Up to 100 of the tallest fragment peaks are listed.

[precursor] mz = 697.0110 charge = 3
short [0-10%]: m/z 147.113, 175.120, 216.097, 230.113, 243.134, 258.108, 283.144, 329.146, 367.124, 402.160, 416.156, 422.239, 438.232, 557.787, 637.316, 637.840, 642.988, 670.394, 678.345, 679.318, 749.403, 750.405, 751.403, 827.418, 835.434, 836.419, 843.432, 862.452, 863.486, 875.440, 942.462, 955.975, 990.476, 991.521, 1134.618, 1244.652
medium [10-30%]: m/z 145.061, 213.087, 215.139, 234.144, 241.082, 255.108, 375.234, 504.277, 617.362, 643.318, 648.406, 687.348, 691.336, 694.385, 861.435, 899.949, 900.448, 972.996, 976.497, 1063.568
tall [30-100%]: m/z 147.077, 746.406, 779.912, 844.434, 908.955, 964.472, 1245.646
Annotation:
145.061	b2
175.120	y1
215.139	int EL-CO
216.097	int SQ
230.113	int QE-CO
243.134	int EL
255.108	b3-H2O
258.108	int QE
375.234	y3
402.160	b4
504.277	y4
617.362	y5
637.840	y10++
691.336	p-NH3+++
694.385	y11++
746.406	y6
751.403	y12++
779.912	y13++
835.434	y14-H2O++
843.432	y7-H2O
844.434	y14++
861.435	y7
899.949	y15-H2O++
900.448	y15-NH3++
908.955	y15++
964.472	y16-NH3++
972.996	y16++
990.476	y8
Candidate peptides: {"GSQEEGNLRKEDELELSR": 0.99}
Chemical formula: C84H141N27O35
Theoretical neutral mass: 2088.0083 Da
Precursor error: +1.4 ppm
Intensity explained: 61%
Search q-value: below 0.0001
Organism: Saccharomyces cerevisiae
Residues the ladder does not order: G1-S2, R9-K10, L16-S17

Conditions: The origin of the sample is Saccharomyces cerevisiae. The peptides result from digestion with trypsin. MS used: Q Exactive.